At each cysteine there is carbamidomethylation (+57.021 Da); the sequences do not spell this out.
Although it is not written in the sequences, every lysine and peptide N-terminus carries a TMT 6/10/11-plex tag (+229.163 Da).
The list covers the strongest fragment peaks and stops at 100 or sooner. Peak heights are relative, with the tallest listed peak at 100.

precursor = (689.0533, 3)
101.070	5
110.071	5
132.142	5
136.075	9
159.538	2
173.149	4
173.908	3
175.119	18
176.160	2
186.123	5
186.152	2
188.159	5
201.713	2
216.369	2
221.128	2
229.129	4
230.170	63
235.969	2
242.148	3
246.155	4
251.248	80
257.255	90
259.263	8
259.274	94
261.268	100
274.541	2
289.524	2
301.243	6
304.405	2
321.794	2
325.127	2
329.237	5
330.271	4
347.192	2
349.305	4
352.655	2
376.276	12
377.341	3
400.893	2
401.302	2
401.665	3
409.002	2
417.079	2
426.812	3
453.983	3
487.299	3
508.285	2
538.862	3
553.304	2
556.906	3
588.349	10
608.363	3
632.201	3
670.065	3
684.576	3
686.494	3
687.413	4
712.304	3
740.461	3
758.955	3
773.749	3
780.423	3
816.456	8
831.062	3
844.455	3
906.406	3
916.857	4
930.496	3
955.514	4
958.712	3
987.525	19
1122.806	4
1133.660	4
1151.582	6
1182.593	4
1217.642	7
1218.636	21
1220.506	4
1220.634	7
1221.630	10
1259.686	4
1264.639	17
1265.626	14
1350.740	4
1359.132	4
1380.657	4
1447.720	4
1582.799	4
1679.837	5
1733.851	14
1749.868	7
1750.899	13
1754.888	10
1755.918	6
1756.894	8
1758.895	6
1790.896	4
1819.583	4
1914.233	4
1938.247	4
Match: VKDNYGNEVTQLAR
Conf.: probable
Close rivals: none found
Modified residues: only the fixed ones | Molecular formula: C84[13C]8H151N23[15N]2O28 | Monoisotopic mass: 2064.1369 Da | Precursor error: +0.5 ppm | Bond coverage: 11 of 13 | Species: Mytilus galloprovincialis | Measured neutral mass: 2064.138 Da
Peak assignments:
175.119	y1
246.155	y2
487.299	y4
588.349	y5
687.413	y6
816.456	y7
930.496	y8
987.525	y9
1264.639	y11
329.237	b1
686.494	b2
229.129	y2-NH3
301.243	a1
101.070	Q immonium
136.075	Y immonium
230.170	tag ion

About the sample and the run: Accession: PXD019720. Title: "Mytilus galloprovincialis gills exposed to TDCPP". In terms of species, the sample is from Mytilus galloprovincialis. Conditions of this sample: run type: fraction series; material: gills; mixed conditions: control, solvent control (acetone) and TDCPP 10 µg/L at 7 and 28 days; extract: high pH reversed-phase peptide fraction; fraction: fraction 4. Digestion was done with trypsin. Measurements were performed with LTQ Orbitrap Elite as the instrument.